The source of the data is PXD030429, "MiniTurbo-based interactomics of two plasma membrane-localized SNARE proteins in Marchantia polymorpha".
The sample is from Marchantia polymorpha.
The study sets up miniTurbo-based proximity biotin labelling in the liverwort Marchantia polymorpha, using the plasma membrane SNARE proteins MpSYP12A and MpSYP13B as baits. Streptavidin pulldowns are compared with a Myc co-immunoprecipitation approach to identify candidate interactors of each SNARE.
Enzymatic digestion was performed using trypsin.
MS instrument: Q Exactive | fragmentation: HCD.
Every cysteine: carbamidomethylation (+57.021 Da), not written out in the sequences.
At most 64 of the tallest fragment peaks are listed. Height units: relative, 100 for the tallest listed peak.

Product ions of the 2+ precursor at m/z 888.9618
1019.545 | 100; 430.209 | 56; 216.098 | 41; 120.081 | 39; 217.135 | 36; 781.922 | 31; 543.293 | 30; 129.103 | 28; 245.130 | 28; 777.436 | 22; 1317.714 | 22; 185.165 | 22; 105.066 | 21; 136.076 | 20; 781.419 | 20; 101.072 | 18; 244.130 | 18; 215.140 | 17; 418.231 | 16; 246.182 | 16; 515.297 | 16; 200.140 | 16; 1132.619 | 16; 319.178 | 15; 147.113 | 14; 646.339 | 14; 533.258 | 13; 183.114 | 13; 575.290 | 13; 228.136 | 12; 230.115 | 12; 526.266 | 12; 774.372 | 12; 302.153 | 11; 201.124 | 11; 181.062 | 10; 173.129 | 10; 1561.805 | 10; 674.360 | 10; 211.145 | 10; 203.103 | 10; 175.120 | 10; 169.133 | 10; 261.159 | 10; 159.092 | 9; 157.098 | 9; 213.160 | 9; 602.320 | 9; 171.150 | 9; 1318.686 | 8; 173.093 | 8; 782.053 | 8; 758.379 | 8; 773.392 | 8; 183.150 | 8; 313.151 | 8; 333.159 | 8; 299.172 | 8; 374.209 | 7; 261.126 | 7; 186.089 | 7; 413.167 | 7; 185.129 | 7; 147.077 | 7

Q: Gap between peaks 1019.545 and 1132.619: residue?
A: The gap equals 113.074 and corresponds to leucine or isoleucine (L/I), which has a residue mass of 113.084.

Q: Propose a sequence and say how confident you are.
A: SQPFGQIPYIIDGDVK
How sure: confident, 99%

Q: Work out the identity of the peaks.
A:
101.07 imm Q
120.08 imm F
129.10 y_1-H2O
136.08 imm Y
147.11 y_1
216.10 b_2
246.18 y_2
299.17 int GQI
302.15 int PFG
313.15 b_3
333.16 int FGQ
374.21 int IPY
418.23 y_4
430.21 int QPFG
533.26 y_5
543.29 int PFGQI
602.32 int PYIID
646.34 y_6
758.38 b_7
781.42 y_14^2
781.92 y_14^2 iso1
1019.55 y_9
1132.62 y_10
1317.71 y_12